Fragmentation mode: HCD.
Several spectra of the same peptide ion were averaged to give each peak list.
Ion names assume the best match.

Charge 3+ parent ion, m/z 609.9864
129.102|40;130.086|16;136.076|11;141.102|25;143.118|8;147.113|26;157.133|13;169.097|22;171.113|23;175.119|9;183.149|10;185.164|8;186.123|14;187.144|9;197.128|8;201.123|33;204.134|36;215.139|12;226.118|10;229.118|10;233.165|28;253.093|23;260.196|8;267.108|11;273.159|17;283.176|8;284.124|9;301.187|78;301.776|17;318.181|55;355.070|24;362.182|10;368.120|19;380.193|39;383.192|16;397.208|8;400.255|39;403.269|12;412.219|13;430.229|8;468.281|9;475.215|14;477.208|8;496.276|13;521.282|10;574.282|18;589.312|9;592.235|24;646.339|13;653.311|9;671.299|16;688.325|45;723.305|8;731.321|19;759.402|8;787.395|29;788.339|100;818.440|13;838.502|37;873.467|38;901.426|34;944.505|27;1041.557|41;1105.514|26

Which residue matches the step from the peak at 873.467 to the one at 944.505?
Here the gap is 71.038, a match for alanine (A) with its residue mass of 71.037.

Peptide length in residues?
The peptide is 18 residues long.

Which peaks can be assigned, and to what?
{"y1-H2O+": 129.102, "y1-NH3+": 130.086, "y1+": 147.113, "internal PAG": 226.118, "y2+": 260.196, "b5+": 475.215, "y10++": 521.282, "b6+": 574.282, "y5+": 646.339, "b7-NH3+": 671.299, "b7+": 688.325, "a8+": 759.402, "b8+": 787.395, "y8+": 873.467, "y9+": 944.505, "y10+": 1041.557}

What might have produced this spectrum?
KSDSGVNVPAGGIEQELK (prob. 99%)

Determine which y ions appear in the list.
y1, y2, y5, y8, y9 and y10.

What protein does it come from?
Coupling protein TraD (traD, P09130), residues 634 to 651.

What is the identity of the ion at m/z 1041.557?
m/z 1041.557 corresponds to y10+, i.e. the last 10 residues (PAGGIEQELK), charge 1+.